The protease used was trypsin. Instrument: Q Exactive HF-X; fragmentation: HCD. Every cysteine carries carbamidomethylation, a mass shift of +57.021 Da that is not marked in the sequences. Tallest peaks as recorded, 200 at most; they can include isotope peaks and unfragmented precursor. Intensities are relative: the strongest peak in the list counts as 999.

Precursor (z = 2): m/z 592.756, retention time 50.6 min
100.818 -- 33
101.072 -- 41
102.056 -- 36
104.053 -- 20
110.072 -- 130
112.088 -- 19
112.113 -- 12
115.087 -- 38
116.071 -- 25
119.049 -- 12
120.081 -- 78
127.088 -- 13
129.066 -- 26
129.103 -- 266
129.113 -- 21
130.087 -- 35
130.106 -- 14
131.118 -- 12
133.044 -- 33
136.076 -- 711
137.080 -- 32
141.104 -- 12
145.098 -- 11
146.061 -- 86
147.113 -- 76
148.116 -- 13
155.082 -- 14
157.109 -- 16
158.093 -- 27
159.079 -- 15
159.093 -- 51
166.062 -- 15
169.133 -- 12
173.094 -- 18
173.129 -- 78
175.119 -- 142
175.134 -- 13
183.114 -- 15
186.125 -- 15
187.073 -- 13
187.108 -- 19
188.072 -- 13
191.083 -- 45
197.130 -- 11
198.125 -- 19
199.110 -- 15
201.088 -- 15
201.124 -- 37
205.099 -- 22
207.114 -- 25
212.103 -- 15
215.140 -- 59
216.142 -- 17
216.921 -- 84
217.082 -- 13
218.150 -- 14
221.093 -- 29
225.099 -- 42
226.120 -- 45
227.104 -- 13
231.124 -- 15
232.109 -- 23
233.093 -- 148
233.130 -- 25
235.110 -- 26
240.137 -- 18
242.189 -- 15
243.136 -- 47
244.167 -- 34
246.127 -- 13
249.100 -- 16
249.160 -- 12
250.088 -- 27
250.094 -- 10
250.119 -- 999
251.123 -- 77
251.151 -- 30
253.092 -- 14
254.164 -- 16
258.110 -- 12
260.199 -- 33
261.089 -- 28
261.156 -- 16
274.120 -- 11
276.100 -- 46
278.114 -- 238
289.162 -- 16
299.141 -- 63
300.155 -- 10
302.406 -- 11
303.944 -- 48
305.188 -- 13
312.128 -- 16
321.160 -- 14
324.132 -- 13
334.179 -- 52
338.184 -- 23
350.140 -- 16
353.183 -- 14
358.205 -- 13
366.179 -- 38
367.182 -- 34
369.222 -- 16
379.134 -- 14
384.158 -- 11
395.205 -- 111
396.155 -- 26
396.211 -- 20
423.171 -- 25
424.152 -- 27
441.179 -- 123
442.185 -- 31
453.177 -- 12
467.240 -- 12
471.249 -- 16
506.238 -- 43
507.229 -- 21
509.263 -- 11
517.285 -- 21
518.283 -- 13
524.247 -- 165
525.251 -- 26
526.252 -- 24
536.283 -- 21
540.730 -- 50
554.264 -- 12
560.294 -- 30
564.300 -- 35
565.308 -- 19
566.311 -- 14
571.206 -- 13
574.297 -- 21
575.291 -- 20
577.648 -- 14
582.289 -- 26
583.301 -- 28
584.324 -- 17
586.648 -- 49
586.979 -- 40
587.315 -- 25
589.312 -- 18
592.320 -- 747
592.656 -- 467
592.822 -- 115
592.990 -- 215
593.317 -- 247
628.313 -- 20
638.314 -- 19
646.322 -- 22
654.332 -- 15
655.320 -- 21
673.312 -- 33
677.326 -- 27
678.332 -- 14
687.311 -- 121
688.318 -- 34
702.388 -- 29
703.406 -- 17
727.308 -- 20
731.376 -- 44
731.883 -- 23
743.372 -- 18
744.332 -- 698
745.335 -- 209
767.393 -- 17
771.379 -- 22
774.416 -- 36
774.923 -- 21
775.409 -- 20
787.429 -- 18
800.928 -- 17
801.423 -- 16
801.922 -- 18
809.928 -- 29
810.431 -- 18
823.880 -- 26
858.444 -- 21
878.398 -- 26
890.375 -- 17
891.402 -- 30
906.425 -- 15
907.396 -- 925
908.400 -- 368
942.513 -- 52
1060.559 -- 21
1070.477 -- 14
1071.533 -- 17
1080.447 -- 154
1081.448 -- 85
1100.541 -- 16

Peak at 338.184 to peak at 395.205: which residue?
The step is 57.021; glycine (G) has residue mass 57.021 and matches it.

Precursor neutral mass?
A neutral mass of 1183.497 Da follows from (m/z − 1.00728) × 2.

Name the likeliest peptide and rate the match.
NYYGYQ[+0.9840]GYR
ID confidence: 99%

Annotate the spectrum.
Imm-R-NH3 112.088
Imm-R 129.113
Imm-Y 136.076
Imm-Y M+1 137.080
y1-H2O 157.109
y1-NH3 158.093
y1 175.119
int Q[+0.9840]G 187.073
int YG 221.093
a2 250.119
a2 M+1 251.123
b2-NH3 261.089
b2 278.114
y2-NH3 321.160
y2 338.184
int YYG 384.158
y3 395.205
y3 M+1 396.211
b3-H2O 423.171
b3-NH3 424.152
b3 441.179
b3 M+1 442.185
y4-H2O 506.238
y4 524.247
y4 M+1 525.251
y5 687.311
y5 M+1 688.318
y6-NH3 727.308
y6 744.332
y6 M+1 745.335
y7-NH3 890.375
y7 907.396
y7 M+1 908.400

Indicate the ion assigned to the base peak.
Assignment for m/z 250.119: a2, i.e. the first 2 residues (NY), charge 1+, minus CO.